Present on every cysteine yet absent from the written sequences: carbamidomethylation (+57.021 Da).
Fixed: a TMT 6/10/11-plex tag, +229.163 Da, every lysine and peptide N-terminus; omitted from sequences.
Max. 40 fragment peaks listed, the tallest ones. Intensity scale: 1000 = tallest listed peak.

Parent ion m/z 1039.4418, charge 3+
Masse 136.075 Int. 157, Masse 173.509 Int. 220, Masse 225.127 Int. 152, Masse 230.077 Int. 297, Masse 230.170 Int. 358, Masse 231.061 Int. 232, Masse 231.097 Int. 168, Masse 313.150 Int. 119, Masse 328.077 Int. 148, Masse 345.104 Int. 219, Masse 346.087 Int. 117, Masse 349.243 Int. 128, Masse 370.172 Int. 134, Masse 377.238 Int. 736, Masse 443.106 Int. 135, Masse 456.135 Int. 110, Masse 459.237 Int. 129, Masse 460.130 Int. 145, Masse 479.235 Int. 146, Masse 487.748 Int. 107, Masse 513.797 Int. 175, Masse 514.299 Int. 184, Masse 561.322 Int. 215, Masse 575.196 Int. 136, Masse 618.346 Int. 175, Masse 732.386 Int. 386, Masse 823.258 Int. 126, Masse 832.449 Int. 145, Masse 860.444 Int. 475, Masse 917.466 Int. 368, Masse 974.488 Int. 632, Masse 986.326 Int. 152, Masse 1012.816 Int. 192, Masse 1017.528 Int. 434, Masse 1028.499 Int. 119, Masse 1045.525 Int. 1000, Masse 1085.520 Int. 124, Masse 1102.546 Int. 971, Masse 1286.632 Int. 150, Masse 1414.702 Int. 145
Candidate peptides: {"FPSGNQGGAGPSQGSGGGTGGSVYTEDNDDD": "90%"}
Elemental formula: C123[13C]4H187N36[15N]O55
Calculated mass: 3115.3078 Da
Precursor error: -1.3 ppm
Intensity explained: 82%
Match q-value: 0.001
Measured neutral mass: 3115.304 Da
Cleavage: one end was not made by the enzyme
Stretches of unproven order: P2-S3, P11-S12, G14-V23, T25-D31
Identified fragments: 136.075 = imm. Y | 230.077 = DN internal | 230.170 = cleaved tag | 231.061 = y2-H2O | 231.097 = TE internal | 313.150 = PSQ internal | 345.104 = DND internal | 346.087 = y3-H2O | 349.243 = a1 | 370.172 = GPSQ internal | 377.238 = b1 | 460.130 = y4-H2O | 561.322 = b3 | 618.346 = b4 | 732.386 = b5 | 823.258 = y7 | 832.449 = a6 | 860.444 = b6 | 917.466 = b7 | 974.488 = b8 | 986.326 = y8 | 1017.528 = a9 | 1028.499 = b9-NH3 | 1045.525 = b9 | 1085.520 = b10-NH3 | 1102.546 = b10 | 1286.632 = b12 | 1414.702 = b13

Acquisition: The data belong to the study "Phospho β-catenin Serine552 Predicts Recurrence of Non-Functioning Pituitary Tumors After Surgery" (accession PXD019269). Sample organism: Homo sapiens. The sample: material: pituitary tumour tissue; clinical group: non-functioning pituitary tumour; extract: TiO2 phosphopeptide enrichment; tmt channels: non-invasive/non-recurrent (126), invasive (127, 129), recurrent (130); fraction: bRPLC fraction 2. The proteins had been digested by trypsin. Instrument: LTQ Orbitrap; fragmentation: HCD.